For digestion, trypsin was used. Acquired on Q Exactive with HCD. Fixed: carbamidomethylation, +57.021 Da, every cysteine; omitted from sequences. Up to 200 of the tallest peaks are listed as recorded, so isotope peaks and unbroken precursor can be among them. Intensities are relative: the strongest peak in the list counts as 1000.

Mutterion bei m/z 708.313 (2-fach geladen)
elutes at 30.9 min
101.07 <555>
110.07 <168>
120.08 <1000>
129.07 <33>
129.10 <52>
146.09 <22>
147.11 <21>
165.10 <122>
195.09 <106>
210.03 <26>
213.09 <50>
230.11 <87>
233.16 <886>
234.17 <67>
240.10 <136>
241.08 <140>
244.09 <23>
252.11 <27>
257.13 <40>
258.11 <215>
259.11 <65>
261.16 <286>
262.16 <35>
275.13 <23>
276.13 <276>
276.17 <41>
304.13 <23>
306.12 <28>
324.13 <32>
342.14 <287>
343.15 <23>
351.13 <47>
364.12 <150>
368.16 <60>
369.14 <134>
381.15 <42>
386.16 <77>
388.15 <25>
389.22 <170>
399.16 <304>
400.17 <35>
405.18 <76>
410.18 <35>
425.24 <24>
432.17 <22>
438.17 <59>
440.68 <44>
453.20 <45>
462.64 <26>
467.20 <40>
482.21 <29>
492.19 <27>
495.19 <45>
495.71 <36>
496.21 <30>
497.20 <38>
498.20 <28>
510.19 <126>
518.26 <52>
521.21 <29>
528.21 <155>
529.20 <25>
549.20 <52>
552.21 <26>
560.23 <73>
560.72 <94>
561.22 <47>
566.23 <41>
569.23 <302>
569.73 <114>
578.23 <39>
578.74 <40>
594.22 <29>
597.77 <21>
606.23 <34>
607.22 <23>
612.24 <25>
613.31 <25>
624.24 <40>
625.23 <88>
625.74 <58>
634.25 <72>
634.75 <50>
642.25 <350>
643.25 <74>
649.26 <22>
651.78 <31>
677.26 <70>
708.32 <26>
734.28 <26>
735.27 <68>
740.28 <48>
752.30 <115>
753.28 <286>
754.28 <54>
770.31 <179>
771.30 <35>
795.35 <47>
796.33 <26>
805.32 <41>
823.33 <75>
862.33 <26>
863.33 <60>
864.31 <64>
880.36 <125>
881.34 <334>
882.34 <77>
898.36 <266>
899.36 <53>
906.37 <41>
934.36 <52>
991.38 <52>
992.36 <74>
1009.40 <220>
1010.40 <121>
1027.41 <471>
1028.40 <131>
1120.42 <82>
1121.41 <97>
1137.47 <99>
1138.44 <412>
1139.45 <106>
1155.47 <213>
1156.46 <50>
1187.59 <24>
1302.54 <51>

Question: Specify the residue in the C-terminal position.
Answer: Glutamate [E].

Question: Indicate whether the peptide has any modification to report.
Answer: No modification to report.

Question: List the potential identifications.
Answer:
1. LFQEQQNEGHGE	0.99

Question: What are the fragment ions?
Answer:
| m/z | ion |
|---|---|
| 342.14 | y3 |
| 399.16 | y4 |
| 528.21 | y5 |
| 642.25 | y6 |
| 770.31 | y7 |
| 898.36 | y8 |
| 1027.41 | y9 |
| 1155.47 | y10 |
| 578.23 | y10++ |
| 1302.54 | y11 |
| 651.78 | y11++ |
| 261.16 | b2 |
| 389.22 | b3 |
| 518.26 | b4 |
| 324.13 | y3-H2O |
| 381.15 | y4-H2O |
| 510.19 | y5-H2O |
| 624.24 | y6-H2O |
| 625.23 | y6-NH3 |
| 752.30 | y7-H2O |
| 753.28 | y7-NH3 |
| 880.36 | y8-H2O |
| 881.34 | y8-NH3 |
| 440.68 | y8-H2O++ |
| 1009.40 | y9-H2O |
| 1137.47 | y10-H2O |
| 1138.44 | y10-NH3 |
| 569.23 | y10-H2O++ |
| 233.16 | a2 |
| 230.11 | internal QE-CO |
| 240.10 | internal QE-H2O |
| 244.09 | internal NE |
| 252.11 | internal GHG |
| 257.13 | internal QQ |
| 258.11 | internal QE |
| 276.13 | internal FQ |
| 368.16 | internal QEQ-H2O |
| 386.16 | internal QEQ |
| 405.18 | internal FQE |
| 438.17 | internal NEGH |
| 101.07 | imm. Q |
| 110.07 | imm. H |
| 120.08 | imm. F |
| 234.17 | a2 isotope |
| 262.16 | b2 isotope |
| 343.15 | y3 isotope |
| 400.17 | y4 isotope |
| 569.73 | y10-H2O++ isotope |
| 643.25 | y6 isotope |
| 754.28 | y7-NH3 isotope |
| 899.36 | y8 isotope |
| 1010.40 | y9-H2O isotope |
| 1139.45 | y10-NH3 isotope |

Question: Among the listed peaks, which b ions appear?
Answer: b2, b3 and b4.